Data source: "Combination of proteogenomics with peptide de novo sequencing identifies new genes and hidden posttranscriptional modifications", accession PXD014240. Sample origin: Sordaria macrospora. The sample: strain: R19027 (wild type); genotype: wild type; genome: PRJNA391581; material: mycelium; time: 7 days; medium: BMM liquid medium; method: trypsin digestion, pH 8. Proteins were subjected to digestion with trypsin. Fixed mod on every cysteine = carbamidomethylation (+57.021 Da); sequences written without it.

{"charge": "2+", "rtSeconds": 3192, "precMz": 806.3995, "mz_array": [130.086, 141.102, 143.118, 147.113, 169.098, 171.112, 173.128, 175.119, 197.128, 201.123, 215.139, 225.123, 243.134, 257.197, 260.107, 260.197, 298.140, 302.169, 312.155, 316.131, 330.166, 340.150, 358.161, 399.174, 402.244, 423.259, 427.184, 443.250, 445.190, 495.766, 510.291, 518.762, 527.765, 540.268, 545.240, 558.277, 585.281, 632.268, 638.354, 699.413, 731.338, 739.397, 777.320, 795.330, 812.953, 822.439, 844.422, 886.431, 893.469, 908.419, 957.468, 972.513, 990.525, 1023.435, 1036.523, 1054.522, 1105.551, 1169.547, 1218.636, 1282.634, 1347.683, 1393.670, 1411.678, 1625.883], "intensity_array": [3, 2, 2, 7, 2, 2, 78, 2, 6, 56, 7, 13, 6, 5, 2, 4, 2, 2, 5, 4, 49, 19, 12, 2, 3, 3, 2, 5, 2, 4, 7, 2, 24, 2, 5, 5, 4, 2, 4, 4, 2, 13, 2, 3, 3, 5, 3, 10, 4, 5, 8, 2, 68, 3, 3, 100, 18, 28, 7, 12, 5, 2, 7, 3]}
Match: SIELDPAM(ox)TQSYIK
Probability correct: 0.99
PTMs: oxidation on M8
Molecular formula: C70H114N16O25S
Mass error: -1.1 ppm
Intensity explained: 91%
Taxon: Sordaria macrospora
Observed mass: 1610.784 Da
Interpreted peaks:
147.113 y1
260.197 y2
423.259 y3
510.291 y4
638.354 y5
739.397 y6
886.431 y7
957.468 y8
1054.522 y9
527.765 y9 2+
1169.547 y10
585.281 y10 2+
1282.634 y11
1411.678 y12
201.123 b2
330.166 b3
443.250 b4
558.277 b5
130.086 y1-NH3
822.439 y7-CH4SO
893.469 y8-CH4SO
990.525 y9-CH4SO
495.766 y9-CH4SO 2+
518.762 y9-H2O 2+
1105.551 y10-CH4SO
1218.636 y11-CH4SO
1347.683 y12-CH4SO
1393.670 y12-H2O
312.155 b3-H2O
540.268 b5-H2O
173.128 a2
302.169 a3
141.102 int. PA-CO
169.098 int. PA
215.139 int. IE-CO
225.123 int. IE-H2O
243.134 int. IE
316.131 int. PAM(ox)
340.150 int. ELD-H2O
358.161 int. ELD
545.240 int. PAM(ox)TQ
632.268 int. PAM(ox)TQS